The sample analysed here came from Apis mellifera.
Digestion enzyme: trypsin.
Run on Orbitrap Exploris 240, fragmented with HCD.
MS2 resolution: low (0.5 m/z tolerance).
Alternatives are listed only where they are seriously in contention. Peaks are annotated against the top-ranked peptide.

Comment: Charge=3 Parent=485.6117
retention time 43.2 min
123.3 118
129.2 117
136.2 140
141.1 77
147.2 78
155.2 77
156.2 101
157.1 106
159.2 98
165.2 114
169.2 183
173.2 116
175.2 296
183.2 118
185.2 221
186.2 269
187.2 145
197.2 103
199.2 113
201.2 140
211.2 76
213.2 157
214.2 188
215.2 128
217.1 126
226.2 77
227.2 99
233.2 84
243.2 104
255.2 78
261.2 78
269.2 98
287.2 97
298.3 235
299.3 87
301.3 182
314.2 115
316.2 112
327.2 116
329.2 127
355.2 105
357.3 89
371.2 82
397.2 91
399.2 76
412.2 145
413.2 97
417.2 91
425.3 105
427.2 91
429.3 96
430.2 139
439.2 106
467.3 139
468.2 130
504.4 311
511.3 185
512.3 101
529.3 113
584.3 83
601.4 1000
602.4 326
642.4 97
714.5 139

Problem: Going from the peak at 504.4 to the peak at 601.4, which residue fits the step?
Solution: It works out to 97.0, which fits proline (P) (residue mass 97.1).

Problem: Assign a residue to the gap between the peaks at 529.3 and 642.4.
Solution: The spacing comes out at 113.1. That corresponds to leucine or isoleucine (L/I), residue mass 113.1.

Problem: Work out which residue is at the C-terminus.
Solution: R, arginine.

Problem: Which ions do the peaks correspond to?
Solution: 175.2 [y1] | 417.2 [y3] | 504.4 [y4] | 601.4 [y5] | 714.5 [y6] | 214.2 [b2] | 329.2 [b3] | 430.2 [b4] | 529.3 [b5] | 642.4 [b6] | 157.1 [y1-H2O] | 287.2 [y2-NH3] | 399.2 [y3-H2O] | 584.3 [y5-NH3] | 412.2 [b4-H2O] | 186.2 [a2] | 301.3 [a3 or y5²⁺] | 602.4 [y5 M+1]

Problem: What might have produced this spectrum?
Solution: NVDTVLVLPSIER (0.99)

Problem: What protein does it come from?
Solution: Icarapin-like (Q5BLY4), residues 34 to 46; number of other genes with the same peptide: 1.

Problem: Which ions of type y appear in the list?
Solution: y1, y3, y4, y5 and y6.